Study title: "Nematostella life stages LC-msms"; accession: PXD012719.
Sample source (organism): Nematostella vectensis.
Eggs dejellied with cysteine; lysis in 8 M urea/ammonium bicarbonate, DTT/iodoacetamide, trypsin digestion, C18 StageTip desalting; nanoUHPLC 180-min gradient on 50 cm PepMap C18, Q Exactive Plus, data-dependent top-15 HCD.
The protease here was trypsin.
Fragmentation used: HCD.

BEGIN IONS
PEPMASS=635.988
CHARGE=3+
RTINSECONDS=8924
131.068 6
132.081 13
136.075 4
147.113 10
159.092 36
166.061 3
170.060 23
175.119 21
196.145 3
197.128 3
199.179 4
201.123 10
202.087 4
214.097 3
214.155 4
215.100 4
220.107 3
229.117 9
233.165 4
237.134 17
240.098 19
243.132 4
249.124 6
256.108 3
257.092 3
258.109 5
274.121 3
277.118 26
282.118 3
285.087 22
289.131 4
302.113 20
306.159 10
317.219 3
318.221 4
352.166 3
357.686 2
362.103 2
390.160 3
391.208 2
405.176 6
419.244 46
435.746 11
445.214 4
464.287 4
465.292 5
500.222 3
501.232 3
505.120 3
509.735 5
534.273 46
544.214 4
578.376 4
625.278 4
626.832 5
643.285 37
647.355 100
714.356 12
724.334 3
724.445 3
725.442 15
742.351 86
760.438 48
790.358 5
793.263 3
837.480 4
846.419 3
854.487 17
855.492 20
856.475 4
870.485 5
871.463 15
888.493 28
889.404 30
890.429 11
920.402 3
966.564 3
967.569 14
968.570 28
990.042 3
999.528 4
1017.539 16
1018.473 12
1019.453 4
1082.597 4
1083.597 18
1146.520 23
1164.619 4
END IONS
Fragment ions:
ion	m/z
y1	175.119
y2	306.159
y3	419.244
y4	534.273
y5	647.355
y6	760.438
y7	888.493
y8	1017.539
b2	237.134
b6	643.285
b7	742.351
b8++	445.214
b9++	509.735
b10	1146.520
y2-NH3	289.131
y7-H2O	870.485
y7-NH3	871.463
y7-H2O++	435.746
y8-H2O	999.528
b6-H2O	625.278
a7	714.356
int. ID-CO	201.123
int. ID	229.117
int. EQ-H2O	240.098
int. FE-CO	249.124
int. EQ	258.109
int. FE	277.118
int. HGS	282.118
int. FEQ	405.176
First choice: VHGSFDVFEQIIDLMR (99%)
Chemical formula: C86H132N22O25S; Monoisotopic mass: 1904.9455 Da; Intensity explained: 59%; Precursor neutral mass: 1904.942 Da; Order not fixed by the main ion series: V1-H2, G3-D6